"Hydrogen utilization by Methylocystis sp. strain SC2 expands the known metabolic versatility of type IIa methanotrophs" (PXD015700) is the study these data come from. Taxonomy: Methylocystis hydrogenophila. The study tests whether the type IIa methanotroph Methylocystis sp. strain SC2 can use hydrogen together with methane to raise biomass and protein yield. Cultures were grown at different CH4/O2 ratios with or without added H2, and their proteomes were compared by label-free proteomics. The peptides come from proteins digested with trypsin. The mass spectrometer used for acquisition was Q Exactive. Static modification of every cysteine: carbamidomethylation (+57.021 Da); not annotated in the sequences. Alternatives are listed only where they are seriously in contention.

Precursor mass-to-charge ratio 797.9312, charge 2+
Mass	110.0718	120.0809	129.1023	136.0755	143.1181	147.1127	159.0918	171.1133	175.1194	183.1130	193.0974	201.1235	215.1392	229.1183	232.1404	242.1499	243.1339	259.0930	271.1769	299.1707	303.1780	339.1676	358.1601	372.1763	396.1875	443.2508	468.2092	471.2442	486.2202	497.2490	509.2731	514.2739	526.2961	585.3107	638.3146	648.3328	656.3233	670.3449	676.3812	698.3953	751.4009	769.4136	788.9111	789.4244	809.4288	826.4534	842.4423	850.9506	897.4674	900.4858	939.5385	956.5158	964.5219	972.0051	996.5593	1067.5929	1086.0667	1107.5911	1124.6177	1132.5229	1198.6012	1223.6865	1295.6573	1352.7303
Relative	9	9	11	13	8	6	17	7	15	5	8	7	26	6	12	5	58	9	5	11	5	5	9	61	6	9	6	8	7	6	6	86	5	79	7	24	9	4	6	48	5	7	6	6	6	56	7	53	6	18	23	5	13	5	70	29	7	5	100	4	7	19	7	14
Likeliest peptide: not identified